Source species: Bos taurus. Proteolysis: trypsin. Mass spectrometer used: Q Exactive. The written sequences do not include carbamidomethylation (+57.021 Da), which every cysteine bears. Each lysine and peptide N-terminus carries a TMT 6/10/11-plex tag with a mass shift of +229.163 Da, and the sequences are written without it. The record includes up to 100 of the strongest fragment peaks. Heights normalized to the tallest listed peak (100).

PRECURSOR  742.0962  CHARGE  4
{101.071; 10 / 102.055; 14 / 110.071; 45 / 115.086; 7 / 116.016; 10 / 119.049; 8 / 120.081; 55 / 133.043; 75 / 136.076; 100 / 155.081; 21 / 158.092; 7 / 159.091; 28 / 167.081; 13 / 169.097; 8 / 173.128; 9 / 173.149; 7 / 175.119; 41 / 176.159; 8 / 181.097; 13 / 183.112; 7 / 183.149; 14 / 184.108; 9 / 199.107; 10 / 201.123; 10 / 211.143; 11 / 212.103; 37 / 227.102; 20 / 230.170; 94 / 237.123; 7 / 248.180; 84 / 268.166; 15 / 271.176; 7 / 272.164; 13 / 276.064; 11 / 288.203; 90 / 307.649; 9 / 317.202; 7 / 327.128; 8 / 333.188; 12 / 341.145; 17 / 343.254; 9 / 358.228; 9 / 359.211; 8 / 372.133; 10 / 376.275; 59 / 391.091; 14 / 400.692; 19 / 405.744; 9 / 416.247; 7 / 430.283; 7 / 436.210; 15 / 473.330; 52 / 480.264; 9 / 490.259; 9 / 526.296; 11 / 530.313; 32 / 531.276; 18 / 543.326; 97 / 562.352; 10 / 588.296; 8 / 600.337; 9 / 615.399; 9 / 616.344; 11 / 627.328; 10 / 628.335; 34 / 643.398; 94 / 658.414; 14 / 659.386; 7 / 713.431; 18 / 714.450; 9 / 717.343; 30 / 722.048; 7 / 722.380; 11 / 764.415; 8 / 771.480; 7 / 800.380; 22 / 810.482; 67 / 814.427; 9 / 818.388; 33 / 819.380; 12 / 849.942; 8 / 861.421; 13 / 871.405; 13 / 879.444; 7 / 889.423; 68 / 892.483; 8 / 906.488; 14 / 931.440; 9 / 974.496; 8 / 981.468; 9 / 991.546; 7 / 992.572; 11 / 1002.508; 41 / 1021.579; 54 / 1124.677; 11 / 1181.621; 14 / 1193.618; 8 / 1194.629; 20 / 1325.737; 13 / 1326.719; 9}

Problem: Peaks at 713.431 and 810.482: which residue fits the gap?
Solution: A gap of 97.051 fits proline (P), residue mass 97.053.

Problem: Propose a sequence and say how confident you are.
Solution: WDGETAICDDGATYCPNPGIPLGTR 0.99

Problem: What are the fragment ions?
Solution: immonium E at 102.055 | immonium C(cam) at 133.043 | immonium Y at 136.076 | y1-NH3 at 158.092 | immonium W at 159.091 | y1 at 175.119 | tag ion at 230.170 | internal PGI at 268.166 | y5^2 at 272.164 | y3 at 333.188 | internal CPN at 372.133 | internal CDD at 391.091 | y8^2 at 405.744 | b1 at 416.247 | y5-NH3 at 526.296 | b2 at 531.276 | y5 at 543.326 | b3 at 588.296 | y7 at 713.431 | b4 at 717.343 | b5-H2O at 800.380 | y8 at 810.482 | b5 at 818.388 | b6 at 889.423 | b7 at 1002.508 | y10 at 1021.579

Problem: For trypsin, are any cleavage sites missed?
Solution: Zero missed sites.

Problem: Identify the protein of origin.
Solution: Complement factor B (CFB, P81187), residues 151 to 175.

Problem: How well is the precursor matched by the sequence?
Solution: Calc. m/z 742.0969, error -0.9 ppm.

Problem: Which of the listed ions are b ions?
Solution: b1, b2, b3, b4, b5, b6 and b7.